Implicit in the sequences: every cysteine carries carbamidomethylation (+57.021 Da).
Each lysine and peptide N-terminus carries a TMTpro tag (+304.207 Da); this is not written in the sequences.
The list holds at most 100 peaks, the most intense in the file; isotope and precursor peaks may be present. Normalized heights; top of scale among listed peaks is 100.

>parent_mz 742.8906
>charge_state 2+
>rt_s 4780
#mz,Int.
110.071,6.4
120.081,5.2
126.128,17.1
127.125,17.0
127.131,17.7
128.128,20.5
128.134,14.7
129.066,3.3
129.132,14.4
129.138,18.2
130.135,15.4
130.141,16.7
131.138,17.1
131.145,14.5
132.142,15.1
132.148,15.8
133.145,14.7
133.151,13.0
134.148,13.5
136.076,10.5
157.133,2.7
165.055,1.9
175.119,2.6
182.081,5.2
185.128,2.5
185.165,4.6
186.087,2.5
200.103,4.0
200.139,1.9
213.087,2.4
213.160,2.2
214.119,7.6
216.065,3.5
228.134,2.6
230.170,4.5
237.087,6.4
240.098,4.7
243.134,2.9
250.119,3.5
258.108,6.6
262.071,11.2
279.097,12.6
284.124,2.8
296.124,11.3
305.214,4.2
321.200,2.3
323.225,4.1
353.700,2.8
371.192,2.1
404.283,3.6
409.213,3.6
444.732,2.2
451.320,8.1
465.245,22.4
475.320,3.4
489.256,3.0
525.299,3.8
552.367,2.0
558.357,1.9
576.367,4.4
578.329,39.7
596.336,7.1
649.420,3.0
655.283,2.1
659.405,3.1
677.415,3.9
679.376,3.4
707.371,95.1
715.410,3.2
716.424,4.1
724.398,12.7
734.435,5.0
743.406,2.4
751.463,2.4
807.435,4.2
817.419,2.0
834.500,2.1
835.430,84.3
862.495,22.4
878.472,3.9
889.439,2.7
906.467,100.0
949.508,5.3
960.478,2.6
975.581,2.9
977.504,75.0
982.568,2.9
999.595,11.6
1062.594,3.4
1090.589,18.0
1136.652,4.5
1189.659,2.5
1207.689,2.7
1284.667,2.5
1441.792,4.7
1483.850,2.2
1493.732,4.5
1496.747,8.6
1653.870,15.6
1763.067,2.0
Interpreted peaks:
126.128 → tag reporter
127.125 → tag reporter
127.131 → tag reporter
128.128 → tag reporter
128.134 → tag reporter
129.132 → tag reporter
129.138 → tag reporter
130.135 → tag reporter
130.141 → tag reporter
131.138 → tag reporter
131.145 → tag reporter
132.142 → tag reporter
132.148 → tag reporter
133.145 → tag reporter
133.151 → tag reporter
134.148 → tag reporter
136.076 → Y immonium
157.133 → internal-AL-28
182.081 → y1
185.128 → internal-AL
185.165 → internal-LV-28
200.103 → internal-QA
213.160 → internal-LV
214.119 → internal-VN
240.098 → internal-EQ-18
243.134 → internal-LE
258.108 → internal-EQ
279.097 → y2-17
296.124 → y2
305.214 → tag ion
371.192 → internal-LEQ
465.245 → b1
578.329 → b2
679.376 → a3
707.371 → b3
807.435 → a4
817.419 → b4-18
835.430 → b4
878.472 → a5
889.439 → b5-17
906.467 → b5
949.508 → a6
960.478 → b6-17
977.504 → b6
1062.594 → a7
1090.589 → b7
1189.659 → b8
Peptide call: CLEQAALVNY
P(correct): 0.99
Mods: only the fixed ones; Theoretical neutral mass: 1483.7666 Da; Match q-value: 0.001; Source protein: Calcium-dependent secretion activator 1 (Cadps, Q62717); Observed mass: 1483.767 Da; Termini: one end was not made by the enzyme

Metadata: The biological source of the sample is Rattus norvegicus. The sample: material: hippocampus; time: young adult (8 weeks old at start); tmt mix: ethanol gavage and water gavage rats; fraction: 21. For digestion, trypsin was used. Run on Q Exactive HF.